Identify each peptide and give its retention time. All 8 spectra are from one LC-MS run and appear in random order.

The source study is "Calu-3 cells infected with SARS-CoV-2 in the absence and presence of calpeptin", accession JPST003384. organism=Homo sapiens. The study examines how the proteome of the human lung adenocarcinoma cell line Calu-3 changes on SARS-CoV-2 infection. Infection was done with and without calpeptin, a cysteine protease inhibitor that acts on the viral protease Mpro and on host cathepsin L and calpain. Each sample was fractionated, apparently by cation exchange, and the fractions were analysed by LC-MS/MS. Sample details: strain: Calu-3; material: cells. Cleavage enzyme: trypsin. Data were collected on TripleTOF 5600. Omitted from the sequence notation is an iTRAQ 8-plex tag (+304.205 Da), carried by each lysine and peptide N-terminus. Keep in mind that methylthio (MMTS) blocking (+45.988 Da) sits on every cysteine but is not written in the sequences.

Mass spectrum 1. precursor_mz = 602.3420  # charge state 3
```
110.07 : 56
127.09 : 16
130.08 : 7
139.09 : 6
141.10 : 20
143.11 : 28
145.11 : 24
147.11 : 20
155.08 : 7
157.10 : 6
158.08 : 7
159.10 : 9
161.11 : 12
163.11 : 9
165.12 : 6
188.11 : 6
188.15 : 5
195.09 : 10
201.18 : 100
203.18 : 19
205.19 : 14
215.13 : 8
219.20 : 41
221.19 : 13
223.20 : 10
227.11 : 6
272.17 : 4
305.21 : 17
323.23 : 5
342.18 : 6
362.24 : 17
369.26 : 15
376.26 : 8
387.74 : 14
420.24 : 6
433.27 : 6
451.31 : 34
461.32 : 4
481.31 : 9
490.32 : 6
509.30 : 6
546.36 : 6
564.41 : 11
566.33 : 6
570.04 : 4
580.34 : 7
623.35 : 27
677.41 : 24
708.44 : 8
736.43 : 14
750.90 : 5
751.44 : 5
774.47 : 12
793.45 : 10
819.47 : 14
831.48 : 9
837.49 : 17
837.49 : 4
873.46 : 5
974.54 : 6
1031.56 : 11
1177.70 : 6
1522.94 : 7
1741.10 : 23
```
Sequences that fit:
#1 GFGGITHGPPEK - confident
Labelled peaks: Imm-H (110.07) | b1 (362.24) | y4++ (387.74) | y1 (451.31) | a2 (481.31) | b2 (509.30) | b3 (566.33) | b4 (623.35) | y3 (677.41) | b5 (736.43) | y4 (774.47) | b6-H2O (819.47) | y5 (831.48) | b6 (837.49) | b7 (974.54) | b8 (1031.56)
Eluted at 33.0 min

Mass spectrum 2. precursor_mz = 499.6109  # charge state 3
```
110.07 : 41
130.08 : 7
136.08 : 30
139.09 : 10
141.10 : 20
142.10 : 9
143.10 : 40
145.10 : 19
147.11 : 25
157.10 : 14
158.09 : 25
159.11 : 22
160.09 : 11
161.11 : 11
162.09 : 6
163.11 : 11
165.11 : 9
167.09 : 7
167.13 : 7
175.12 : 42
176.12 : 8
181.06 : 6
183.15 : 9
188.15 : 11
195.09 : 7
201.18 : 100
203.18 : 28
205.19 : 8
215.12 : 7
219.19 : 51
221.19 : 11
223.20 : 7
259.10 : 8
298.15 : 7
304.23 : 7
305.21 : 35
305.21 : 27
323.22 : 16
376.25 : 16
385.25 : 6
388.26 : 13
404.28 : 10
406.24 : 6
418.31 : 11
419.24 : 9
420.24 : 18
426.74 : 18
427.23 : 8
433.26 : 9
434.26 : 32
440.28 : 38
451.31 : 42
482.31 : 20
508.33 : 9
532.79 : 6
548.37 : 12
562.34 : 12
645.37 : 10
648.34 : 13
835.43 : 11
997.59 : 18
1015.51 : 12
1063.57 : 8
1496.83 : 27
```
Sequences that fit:
#1 EFRDYPPLR - confident
Labelled peaks: Imm-Y (136.08) | y1 (175.12) | whole tag (305.21) | y3 (385.25) | b4++ (426.74) | b1 (434.26) | y4 (482.31) | y5 (645.37) | b4-NH3 (835.43) | b5 (1015.51) | y8 (1063.57)
Eluted at 35.0 min

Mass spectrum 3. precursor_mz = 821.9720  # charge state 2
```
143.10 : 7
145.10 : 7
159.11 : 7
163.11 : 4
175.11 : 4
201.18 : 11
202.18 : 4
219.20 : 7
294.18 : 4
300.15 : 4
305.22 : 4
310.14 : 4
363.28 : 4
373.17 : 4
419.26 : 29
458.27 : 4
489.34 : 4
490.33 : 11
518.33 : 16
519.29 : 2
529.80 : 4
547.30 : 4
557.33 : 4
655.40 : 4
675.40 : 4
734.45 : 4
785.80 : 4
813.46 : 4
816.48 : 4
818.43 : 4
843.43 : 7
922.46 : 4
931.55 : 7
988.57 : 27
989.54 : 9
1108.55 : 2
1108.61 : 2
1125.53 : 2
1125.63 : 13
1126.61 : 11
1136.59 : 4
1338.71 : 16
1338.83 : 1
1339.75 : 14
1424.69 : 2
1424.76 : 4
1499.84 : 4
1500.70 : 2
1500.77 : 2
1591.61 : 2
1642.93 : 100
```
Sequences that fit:
#1 NVHGINFVSPVR - confident
Labelled peaks: whole tag (305.22) | b1 (419.26) | y4 (458.27) | a2 (490.33) | b2 (518.33) | y5 (557.33) | b3 (655.40) | prec-NH3++ (813.46) | y8 (931.55) | y9 (988.57) | y10-NH3 (1108.61) | y10 (1125.63)
Eluted at 37.7 min

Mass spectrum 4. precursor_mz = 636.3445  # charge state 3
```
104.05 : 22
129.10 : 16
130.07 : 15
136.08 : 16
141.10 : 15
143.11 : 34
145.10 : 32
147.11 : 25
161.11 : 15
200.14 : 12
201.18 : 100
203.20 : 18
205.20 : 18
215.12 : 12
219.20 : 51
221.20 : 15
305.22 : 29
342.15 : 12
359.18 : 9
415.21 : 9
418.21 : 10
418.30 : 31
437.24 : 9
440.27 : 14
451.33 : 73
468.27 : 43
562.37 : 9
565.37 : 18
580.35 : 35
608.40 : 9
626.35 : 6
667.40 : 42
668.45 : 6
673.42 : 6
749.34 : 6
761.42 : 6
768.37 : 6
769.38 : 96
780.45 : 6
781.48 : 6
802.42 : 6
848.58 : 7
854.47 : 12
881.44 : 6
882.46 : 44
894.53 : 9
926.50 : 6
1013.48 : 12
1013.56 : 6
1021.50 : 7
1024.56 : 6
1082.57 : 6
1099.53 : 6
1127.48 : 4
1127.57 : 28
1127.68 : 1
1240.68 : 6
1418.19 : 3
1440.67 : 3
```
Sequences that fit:
#1 YWDLMNLSEK - confident
Labelled peaks: Imm-M (104.05) | Imm-Y (136.08) | whole tag (305.22) | int(LMN) (359.18) | y1 (451.33) | b1 (468.27) | y2 (580.35) | a2 (626.35) | y3 (667.40) | b3 (769.38) | a4 (854.47) | b4 (882.46) | y5 (894.53) | b6 (1127.57)
Eluted at 52.8 min

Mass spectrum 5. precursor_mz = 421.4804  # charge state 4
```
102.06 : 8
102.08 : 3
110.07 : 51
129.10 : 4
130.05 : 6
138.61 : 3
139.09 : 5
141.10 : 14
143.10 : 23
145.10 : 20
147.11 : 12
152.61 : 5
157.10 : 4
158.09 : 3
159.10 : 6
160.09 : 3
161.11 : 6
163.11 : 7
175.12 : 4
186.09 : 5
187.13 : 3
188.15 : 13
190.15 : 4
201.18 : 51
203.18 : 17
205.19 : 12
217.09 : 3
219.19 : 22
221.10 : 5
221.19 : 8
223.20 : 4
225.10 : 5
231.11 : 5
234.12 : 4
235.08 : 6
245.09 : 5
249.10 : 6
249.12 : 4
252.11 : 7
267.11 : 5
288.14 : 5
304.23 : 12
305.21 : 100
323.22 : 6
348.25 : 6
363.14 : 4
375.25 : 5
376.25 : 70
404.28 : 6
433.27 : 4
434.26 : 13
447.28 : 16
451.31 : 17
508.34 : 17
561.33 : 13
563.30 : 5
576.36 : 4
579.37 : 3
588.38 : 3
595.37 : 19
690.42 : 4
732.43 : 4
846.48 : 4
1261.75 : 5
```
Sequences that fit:
#1 AANFENHSGK - confident
Labelled peaks: Imm-E (102.06) | Imm-H (110.07) | whole tag (305.21) | a1 (348.25) | b1 (376.25) | b2 (447.28) | y1 (451.31) | y2 (508.34) | b3 (561.33) | y3 (595.37) | y4 (732.43) | y5 (846.48)
Eluted at 26.0 min

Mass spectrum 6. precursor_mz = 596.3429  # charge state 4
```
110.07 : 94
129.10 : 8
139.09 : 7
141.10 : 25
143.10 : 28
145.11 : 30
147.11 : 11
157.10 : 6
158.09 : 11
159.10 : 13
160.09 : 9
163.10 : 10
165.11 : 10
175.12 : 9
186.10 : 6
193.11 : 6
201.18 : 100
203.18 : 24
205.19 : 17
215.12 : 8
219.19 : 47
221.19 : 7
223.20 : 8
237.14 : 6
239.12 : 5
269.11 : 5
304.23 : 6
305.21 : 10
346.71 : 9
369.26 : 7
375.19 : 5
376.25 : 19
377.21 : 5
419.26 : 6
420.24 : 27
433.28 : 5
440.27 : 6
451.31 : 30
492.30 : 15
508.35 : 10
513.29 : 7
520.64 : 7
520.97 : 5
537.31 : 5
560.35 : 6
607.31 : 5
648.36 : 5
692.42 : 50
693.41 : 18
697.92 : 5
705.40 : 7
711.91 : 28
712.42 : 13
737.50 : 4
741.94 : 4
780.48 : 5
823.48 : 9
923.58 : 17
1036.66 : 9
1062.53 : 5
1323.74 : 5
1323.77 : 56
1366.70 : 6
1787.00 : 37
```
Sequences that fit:
#1 KGEITGEVHMPSGK - confident
Labelled peaks: Imm-H (110.07) | y4++ (346.71) | b1++ (369.26) | y1 (451.31) | y2 (508.35) | b9+++ (520.64) | b5-H2O++ (560.35) | y4 (692.42) | b8++ (711.91) | b1 (737.50) | y5 (823.48) | b3 (923.58) | b4 (1036.66) | b7 (1323.77)
Eluted at 34.4 min

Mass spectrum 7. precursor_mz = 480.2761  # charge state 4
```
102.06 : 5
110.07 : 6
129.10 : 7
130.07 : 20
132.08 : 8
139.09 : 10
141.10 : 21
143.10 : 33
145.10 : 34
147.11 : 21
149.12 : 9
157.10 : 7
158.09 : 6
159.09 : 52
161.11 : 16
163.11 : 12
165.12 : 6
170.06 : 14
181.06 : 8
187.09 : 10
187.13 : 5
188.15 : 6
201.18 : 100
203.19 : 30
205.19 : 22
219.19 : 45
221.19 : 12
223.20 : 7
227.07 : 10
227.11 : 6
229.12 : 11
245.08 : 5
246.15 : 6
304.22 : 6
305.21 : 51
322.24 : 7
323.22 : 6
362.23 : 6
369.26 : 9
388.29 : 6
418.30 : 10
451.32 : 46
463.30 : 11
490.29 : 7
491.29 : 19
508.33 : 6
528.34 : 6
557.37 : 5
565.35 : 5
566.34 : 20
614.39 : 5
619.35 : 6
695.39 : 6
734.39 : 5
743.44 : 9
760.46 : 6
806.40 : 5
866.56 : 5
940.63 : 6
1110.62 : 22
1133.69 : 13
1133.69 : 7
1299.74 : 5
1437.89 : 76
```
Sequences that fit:
#1 WQDEDGKK - confident
Labelled peaks: Imm-W (159.09) | whole tag (305.21) | y1 (451.32) | a1 (463.30) | b1 (491.29) | y4++ (528.34) | b2 (619.35) | b3 (734.39) | y3 (940.63) | y6 (1299.74)
Eluted at 28.8 min

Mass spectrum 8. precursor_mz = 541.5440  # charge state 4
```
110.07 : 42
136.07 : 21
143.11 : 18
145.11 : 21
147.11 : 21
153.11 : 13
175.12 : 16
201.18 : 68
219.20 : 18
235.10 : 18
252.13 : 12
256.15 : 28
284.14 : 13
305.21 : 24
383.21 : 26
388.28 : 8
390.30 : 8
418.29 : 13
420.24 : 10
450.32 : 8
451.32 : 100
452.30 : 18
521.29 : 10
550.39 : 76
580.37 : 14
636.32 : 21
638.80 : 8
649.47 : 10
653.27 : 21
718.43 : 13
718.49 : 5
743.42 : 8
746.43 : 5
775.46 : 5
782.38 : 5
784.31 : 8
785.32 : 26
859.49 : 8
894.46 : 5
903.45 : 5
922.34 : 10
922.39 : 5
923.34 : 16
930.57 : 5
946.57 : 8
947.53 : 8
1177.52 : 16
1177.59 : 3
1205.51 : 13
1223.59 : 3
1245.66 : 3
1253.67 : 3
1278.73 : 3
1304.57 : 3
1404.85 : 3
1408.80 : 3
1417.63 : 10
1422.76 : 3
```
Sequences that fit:
#1 TDDCHPWVLPVVK - confident
Labelled peaks: Imm-H (110.07) | whole tag (305.21) | int(PWV) (383.21) | y1 (451.32) | b2 (521.29) | y2 (550.39) | b3 (636.32) | y3 (649.47) | b4 (785.32) | b5 (922.39) | a7 (1177.52) | b7 (1205.51) | b8 (1304.57) | b9 (1417.63)
Eluted at 49.2 min